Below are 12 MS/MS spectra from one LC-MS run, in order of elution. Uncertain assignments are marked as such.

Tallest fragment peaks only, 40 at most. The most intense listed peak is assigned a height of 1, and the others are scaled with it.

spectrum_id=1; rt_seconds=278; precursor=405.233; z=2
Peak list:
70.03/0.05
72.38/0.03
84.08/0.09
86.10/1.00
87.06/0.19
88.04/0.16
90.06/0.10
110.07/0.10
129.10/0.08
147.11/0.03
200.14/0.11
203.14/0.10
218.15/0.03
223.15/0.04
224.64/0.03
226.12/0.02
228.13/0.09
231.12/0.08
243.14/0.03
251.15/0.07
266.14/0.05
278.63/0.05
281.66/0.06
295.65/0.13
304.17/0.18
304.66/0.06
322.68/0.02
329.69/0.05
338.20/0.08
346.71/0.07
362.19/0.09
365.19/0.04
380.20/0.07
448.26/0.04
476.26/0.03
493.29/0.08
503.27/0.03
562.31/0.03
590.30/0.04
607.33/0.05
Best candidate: NKHINLA
ID confidence: strong, 95%
Source protein: Orotate phosphoribosyltransferase (Modular protein) (NITMOv2_4558, A0A0K2GK03); Taxon: Nitrospira moscoviensis; Residues the ladder does not order: N1-K2
Peak annotations: 84.08 = K-NH3 immonium; 86.10 = L/I immonium; 87.06 = a1; 90.06 = y1; 110.07 = H immonium; 200.14 = internal IN-CO; 203.14 = y2; 223.15 = internal HI-CO; 226.12 = b2-NH3; 228.13 = internal IN; 243.14 = b2; 251.15 = internal HI; 295.65 = b5-NH3++; 304.17 = b5++; 362.19 = b3-H2O; 365.19 = internal HIN; 380.20 = b3; 476.26 = b4-NH3; 493.29 = b4; 590.30 = b5-NH3; 607.33 = b5

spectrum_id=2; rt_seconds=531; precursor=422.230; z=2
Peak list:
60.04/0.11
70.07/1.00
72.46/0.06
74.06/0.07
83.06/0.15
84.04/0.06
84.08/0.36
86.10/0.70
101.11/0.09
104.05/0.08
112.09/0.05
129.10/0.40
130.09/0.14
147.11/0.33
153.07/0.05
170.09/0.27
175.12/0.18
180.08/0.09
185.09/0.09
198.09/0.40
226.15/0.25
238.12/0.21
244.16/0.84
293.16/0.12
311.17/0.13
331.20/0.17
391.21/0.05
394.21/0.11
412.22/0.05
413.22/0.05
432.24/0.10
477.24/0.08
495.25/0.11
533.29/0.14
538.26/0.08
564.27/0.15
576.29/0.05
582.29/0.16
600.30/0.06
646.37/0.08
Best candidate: QS(-h2o)LTTSPK
ID confidence: strong, 90%
Source protein: Uncharacterized protein (NITMOv2_4475, A0A0K2GIZ3); Taxon: Nitrospira moscoviensis; Residues the ladder does not order: Q1-S2
Peak annotations: 60.04 = S immonium; 70.07 = P immonium; 74.06 = T immonium; 84.04 = Q-NH3 immonium; 84.08 = K-NH3 immonium; 86.10 = L/I immonium; 101.11 = K immonium; 129.10 = y1-H2O; 130.09 = y1-NH3; 147.11 = y1; 170.09 = a2; 180.08 = b2-H2O; 185.09 = internal SP; 198.09 = b2; 226.15 = y2-H2O; 244.16 = y2; 293.16 = b3-H2O; 311.17 = b3; 331.20 = y3; 394.21 = b4-H2O; 412.22 = b4; 413.22 = precursor-H2O++; 432.24 = y4; 495.25 = b5-H2O; 533.29 = y5; 582.29 = b6-H2O; 600.30 = b6; 646.37 = y6

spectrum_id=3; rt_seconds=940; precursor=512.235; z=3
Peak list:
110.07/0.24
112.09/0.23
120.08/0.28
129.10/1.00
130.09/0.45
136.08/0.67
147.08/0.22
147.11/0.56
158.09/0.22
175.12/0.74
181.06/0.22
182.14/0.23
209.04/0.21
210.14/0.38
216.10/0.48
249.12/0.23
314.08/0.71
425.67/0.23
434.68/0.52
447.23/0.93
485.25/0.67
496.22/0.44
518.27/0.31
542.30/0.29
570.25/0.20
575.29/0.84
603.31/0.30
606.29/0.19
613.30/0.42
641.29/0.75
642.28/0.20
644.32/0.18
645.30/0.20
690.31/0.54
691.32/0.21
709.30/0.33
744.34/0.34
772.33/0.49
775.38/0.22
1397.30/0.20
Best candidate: NDRPSAMADGAGQSR with an M+2 precursor
ID confidence: very strong, 99%
Source protein: Response regulatory domain-containing protein (NITMOv2_3973, A0A0K2GIB5); Taxon: Nitrospira moscoviensis; Residues the ladder does not order: N1-S5, G12-S14
Peak annotations: 112.09 = R-NH3 immonium; 158.09 = y1-NH3; 175.12 = y1; 447.23 = y4; 518.27 = y5; 570.25 = b5; 575.29 = y6; 613.30 = a6; 641.29 = b6; 690.31 = y7; 744.34 = y8-NH3; 772.33 = b7

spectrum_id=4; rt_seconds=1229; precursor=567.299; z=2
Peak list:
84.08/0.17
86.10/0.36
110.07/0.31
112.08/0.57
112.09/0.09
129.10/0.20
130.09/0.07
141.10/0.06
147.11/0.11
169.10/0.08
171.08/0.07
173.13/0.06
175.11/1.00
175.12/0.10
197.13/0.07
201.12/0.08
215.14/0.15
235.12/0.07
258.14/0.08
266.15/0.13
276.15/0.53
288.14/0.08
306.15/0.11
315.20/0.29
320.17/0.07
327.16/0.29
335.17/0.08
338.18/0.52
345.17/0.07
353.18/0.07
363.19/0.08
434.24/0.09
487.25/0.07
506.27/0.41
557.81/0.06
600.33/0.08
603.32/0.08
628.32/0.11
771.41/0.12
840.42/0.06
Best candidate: TVHPAPPASTK(fo)
ID confidence: weak, 50%
Lower-ranked matches: TVHPAPPAST(fo)K - weak, 40%
Source protein: Putative monohem cytochrome c (NITMOv2_3641, A0A0K2GGE8); Taxon: Nitrospira moscoviensis
Peak annotations for the leading candidate: 110.07 = H immonium; 141.10 = internal PA-CO; 169.10 = internal PA; 173.13 = a2; 175.11 = y1; 201.12 = b2; 235.12 = internal HP; 258.14 = y2-H2O; 266.15 = internal PAP; 276.15 = y2; 306.15 = y6-NH3++; 320.17 = b3-H2O; 338.18 = b3; 345.17 = y3-H2O; 353.18 = internal PPAS; 363.19 = y3; 434.24 = internal PAPPA; 506.27 = b5; 603.32 = b6; 628.32 = y6; 771.41 = b8; 840.42 = b9-H2O

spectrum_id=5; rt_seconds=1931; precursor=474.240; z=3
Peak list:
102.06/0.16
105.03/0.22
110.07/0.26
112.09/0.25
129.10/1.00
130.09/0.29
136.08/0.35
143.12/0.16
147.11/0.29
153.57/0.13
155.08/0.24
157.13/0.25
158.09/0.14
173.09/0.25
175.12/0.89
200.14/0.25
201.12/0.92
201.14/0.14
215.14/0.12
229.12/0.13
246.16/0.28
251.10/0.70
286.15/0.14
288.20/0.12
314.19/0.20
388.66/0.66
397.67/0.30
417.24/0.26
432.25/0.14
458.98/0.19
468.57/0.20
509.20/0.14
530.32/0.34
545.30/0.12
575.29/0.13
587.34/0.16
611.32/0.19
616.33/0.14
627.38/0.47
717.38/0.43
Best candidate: EAAAGVEKPLLER with a calcium ion in place of two protons (+37.947 Da); the site is not settled
ID confidence: weak, 40%
Peak annotations: 102.06 = a1; 112.09 = R-NH3 immonium; 158.09 = y1-NH3; 173.09 = a2; 175.12 = y1; 286.15 = y2-H2O; 314.19 = y5++; 388.66 = b8-H2O++; 397.67 = b8++; 417.24 = y3; 468.57 = precursor-NH3+++; 530.32 = y4; 575.29 = y10++; 627.38 = y5

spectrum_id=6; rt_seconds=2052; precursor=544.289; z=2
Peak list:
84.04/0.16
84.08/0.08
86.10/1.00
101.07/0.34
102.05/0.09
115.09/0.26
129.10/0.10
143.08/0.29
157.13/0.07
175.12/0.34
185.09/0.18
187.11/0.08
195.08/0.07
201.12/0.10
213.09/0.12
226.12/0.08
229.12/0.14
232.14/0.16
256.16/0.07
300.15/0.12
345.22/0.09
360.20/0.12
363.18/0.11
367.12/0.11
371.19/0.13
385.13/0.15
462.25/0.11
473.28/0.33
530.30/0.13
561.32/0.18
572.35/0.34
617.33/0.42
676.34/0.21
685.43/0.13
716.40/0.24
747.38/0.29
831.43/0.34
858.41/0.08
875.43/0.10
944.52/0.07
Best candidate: AALDVSANAVR with an M+1 precursor
ID confidence: strong, 90%
Source protein: Malate dehydrogenase (mdh, A0A0K2GHM5); Taxon: Nitrospira moscoviensis; Residues the ladder does not order: A7-N8, A9-V10
Peak annotations: 86.10 = L/I immonium; 115.09 = a2; 143.08 = b2; 175.12 = y1; 187.11 = internal VS; 201.12 = internal LD-CO; 229.12 = internal LD; 256.16 = b3; 300.15 = internal ALD; 345.22 = y3; 371.19 = b4; 530.30 = y5; 617.33 = y6; 716.40 = y7; 831.43 = y8; 944.52 = y9

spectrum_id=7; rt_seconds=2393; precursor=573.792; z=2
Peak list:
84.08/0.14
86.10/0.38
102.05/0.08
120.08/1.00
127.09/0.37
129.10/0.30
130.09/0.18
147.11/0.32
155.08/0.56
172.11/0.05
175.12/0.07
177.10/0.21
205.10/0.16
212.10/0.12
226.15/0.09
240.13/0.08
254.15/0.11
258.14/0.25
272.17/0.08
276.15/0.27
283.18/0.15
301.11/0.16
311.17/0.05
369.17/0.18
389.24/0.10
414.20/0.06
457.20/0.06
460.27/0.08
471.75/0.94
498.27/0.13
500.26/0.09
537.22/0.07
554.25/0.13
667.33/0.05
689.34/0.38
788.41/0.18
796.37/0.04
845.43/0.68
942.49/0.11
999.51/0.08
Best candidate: FGPGVDNAIEK
ID confidence: very strong, 99%
Residues the ladder does not order: D6-N7
Peak annotations: 84.08 = K-NH3 immonium; 86.10 = L/I immonium; 102.05 = E immonium; 120.08 = F immonium; 127.09 = internal GP-CO; 129.10 = y1-H2O; 130.09 = y1-NH3; 147.11 = y1; 155.08 = internal GP; 177.10 = a2; 205.10 = b2; 212.10 = internal GPG; 254.15 = internal PGV; 258.14 = y2-H2O; 276.15 = y2; 301.11 = internal DNA; 311.17 = internal GPGV; 369.17 = internal PGVD; 389.24 = y3; 414.20 = internal DNAI; 460.27 = y4; 471.75 = y9++; 500.26 = y10++; 554.25 = internal PGVDNA; 689.34 = y6; 788.41 = y7; 845.43 = y8; 942.49 = y9; 999.51 = y10

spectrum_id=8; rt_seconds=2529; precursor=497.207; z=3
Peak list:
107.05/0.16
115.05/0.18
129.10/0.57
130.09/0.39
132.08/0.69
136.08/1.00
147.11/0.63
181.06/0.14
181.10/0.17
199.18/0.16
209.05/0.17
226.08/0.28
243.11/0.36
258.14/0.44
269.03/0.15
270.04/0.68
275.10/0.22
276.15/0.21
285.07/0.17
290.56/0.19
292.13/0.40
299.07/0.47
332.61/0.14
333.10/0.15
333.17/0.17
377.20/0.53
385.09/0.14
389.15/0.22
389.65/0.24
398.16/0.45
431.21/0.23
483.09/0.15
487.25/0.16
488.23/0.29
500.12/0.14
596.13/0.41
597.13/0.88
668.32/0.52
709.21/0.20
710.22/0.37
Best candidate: NQADNLIYQTEK with an iron(III) ion in place of three protons (+52.911 Da) (unlocalised)
ID confidence: strong, 90%
Source protein: Chaperone protein DnaK (dnaK, A0A0K2GDF1); Taxon: Nitrospira moscoviensis
Peak annotations: 129.10 = y1-H2O; 130.09 = y1-NH3; 136.08 = Y immonium; 147.11 = y1; 226.08 = b2-NH3; 243.11 = b2; 258.14 = y2-H2O; 276.15 = y2; 292.13 = internal YQ; 377.20 = y3; 487.25 = y4-H2O; 488.23 = y4-NH3; 596.13 = b5; 668.32 = y5; 709.21 = b6

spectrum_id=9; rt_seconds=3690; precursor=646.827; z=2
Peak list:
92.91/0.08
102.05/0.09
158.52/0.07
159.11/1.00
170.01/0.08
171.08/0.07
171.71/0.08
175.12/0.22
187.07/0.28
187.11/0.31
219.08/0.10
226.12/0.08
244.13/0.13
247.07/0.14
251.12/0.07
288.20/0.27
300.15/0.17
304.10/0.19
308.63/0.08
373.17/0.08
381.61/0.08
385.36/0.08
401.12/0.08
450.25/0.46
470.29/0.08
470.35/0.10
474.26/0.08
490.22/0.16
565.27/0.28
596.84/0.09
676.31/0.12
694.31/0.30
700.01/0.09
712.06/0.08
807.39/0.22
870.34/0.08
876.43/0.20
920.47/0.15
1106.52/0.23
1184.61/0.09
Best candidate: SVGELLEN(deam)QFR
ID confidence: strong, 95%
Source protein: DNA-directed RNA polymerase subunit beta (rpoB, A0A0K2GAJ6); Taxon: Nitrospira moscoviensis; Residues the ladder does not order: S1-V2, Q9-F10
Peak annotations: 102.05 = E immonium; 159.11 = a2; 175.12 = y1; 187.07 = internal GE; 187.11 = b2; 226.12 = b3-H2O; 244.13 = b3; 300.15 = internal GEL; 373.17 = b4; 450.25 = y3; 565.27 = y4; 676.31 = y5-H2O; 694.31 = y5; 807.39 = y6; 920.47 = y7; 1106.52 = y9

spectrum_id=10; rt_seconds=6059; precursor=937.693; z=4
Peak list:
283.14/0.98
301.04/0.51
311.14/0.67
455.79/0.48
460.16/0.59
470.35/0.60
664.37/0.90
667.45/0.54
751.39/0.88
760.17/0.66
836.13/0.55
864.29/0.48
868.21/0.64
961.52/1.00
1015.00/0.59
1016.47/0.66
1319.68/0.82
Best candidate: FYFAASSELFGDAVESPQNEHTPFNPISPYGISK with an M+1 precursor
ID confidence: weak, 60%
Peak annotations: 283.14 = a2; 311.14 = b2; 664.37 = y6; 751.39 = y7; 961.52 = y9; 1016.47 = b9; 1319.68 = y12

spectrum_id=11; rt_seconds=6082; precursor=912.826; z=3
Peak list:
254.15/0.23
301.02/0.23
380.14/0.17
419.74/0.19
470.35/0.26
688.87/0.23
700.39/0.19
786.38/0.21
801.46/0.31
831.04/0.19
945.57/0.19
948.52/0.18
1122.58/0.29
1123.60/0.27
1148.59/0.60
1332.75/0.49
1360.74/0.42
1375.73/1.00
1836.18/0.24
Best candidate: RLSELGISYEIVPGVSSFTAAAAALGR with an M+1 precursor
ID confidence: weak, 60%
Peak annotations: 254.15 = internal VPG; 380.14 = internal SYE; 419.74 = b8-H2O++; 801.46 = y9; 948.52 = y10; 1122.58 = y12; 1148.59 = b10; 1332.75 = a12; 1360.74 = b12; 1375.73 = y15

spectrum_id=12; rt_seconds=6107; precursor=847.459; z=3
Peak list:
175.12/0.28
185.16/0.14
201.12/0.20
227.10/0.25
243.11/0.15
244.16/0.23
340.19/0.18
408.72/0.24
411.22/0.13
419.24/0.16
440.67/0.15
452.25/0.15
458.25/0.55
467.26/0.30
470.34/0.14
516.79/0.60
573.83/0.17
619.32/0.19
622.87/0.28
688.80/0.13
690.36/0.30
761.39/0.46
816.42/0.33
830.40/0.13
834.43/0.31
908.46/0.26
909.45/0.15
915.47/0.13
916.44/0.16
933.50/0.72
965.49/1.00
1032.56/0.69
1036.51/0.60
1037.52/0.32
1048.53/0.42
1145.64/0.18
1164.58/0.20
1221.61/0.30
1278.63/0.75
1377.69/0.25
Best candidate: APLEAP(ox)PASVVIVGGGAAGFAAAEMLR with an M+2 precursor
ID confidence: very weak, 35%
Lower-ranked matches: APLEAPP(ox)ASVVIVGGGAAGFAAAEMLR with an M+2 precursor - very weak, 35%
Peak annotations for the leading candidate: 175.12 = y1; 243.11 = internal GGGA; 340.19 = internal PLE; 411.22 = b4; 419.24 = y3; 619.32 = y5; 690.36 = y6; 761.39 = y7; 908.46 = y8; 915.47 = y20-NH3++; 965.49 = y9; 1036.51 = y10; 1164.58 = y12; 1221.61 = y13; 1278.63 = y14; 1377.69 = y15

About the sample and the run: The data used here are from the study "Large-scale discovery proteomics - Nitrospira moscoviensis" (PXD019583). Sample source (organism): Nitrospira moscoviensis. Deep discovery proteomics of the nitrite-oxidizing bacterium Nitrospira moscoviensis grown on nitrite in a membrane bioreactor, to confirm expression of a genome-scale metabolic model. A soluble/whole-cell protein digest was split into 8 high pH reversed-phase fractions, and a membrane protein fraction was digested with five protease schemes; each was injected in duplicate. Sample details: run type: fraction series; strain: M-1; genome: NZ_CP011801.1; material: cells; medium: NOB mineral salts medium with nitrite; setting: membrane bioreactor, steady state; extract: soluble protein fraction, high pH reversed-phase fractionated; fraction: high pH fraction 2. Protease for the digest: trypsin. For these measurements the instrument was Q Exactive.